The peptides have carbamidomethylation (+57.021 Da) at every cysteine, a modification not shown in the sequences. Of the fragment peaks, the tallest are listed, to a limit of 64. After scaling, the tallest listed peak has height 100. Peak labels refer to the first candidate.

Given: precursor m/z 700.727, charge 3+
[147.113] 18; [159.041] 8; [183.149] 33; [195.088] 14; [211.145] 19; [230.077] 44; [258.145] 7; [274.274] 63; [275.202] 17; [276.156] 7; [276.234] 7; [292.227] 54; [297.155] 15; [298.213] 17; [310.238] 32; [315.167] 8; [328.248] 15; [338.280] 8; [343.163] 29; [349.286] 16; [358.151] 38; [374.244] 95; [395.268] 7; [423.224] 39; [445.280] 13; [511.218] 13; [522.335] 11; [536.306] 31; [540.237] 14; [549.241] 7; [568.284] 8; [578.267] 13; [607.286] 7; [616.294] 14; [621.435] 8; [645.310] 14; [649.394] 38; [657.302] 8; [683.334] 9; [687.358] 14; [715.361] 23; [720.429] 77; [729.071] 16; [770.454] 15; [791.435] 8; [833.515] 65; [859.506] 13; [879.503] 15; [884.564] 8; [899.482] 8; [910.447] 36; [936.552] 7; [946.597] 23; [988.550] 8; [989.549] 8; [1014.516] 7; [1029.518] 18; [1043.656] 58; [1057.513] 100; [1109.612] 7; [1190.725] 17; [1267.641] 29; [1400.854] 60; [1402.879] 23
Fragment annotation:
ion	m/z
b9	1057.51
internal-LIF	374.24
y6	720.43
y7	833.52
y12	1400.85
y9	1043.66
b2	230.08
y3	423.22
internal-YGH	358.15
y5	649.39
b8	910.45
internal-PL-CO	183.15
y4	536.31
b3	343.16
b11	1267.64
y8	946.60
internal-PL	211.15
y1	147.11
a9	1029.52
y10	1190.73
internal-LLA	298.21
y15++	879.50
internal-GH	195.09
internal-ALIF	445.28
y9++	522.34
internal-PLLALI	621.44
a3	315.17
b1	159.04
internal-PLLA	395.27
y2	276.16
y2-H2O	258.15
Putative peptide: [+43.0058]-DAIYGHPLFPLLALIFEK
ID confidence: 0.90
Formula: C103H154N22O25; Calculated mass: 2099.1455 Da; Bonds covered: 14 of 17; Species: Homo sapiens; Residues whose order the peaks leave open: Y4-H6, P7-L8

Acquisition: The sample was sourced from Homo sapiens. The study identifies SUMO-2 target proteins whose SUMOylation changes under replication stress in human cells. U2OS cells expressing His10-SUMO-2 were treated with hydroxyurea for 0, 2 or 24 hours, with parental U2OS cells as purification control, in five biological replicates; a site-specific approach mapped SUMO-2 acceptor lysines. Conditions of this sample: strain: U2OS; treatment: hydroxyurea; time: 24 h; extract: His10-SUMO-2 conjugate purification (denaturing). Cleavage enzyme: trypsin. Fragmentation was carried out by HCD.